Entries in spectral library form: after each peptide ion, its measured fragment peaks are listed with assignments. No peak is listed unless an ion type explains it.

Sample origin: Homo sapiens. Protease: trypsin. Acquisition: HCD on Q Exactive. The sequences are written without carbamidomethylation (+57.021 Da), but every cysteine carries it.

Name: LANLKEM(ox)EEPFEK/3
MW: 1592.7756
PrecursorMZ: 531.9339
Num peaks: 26
120.081 19 immonium F
129.103 82 y1-H2O
130.087 17 y1-NH3
147.113 31 y1
157.134 100 a2
185.129 56 b2
258.145 21 y2-H2O
276.155 22 y2
299.172 16 b3
374.171 20 internal EPF
520.277 86 y4
559.774 14 y9-CH4SO²⁺
591.772 48 y9²⁺
648.317 31 y10²⁺
673.337 26 y11-CH4SO²⁺
696.821 16 y11-NH3²⁺
705.336 45 y11²⁺
708.854 40 y12-CH4SO²⁺
732.346 11 y12-NH3²⁺
740.853 64 y12²⁺
778.363 13 y6
925.398 14 y7
990.443 28 y8-CH4SO
1036.427 12 y8-H2O
1054.442 35 y8
1182.530 23 y9
Posterior probability: 99%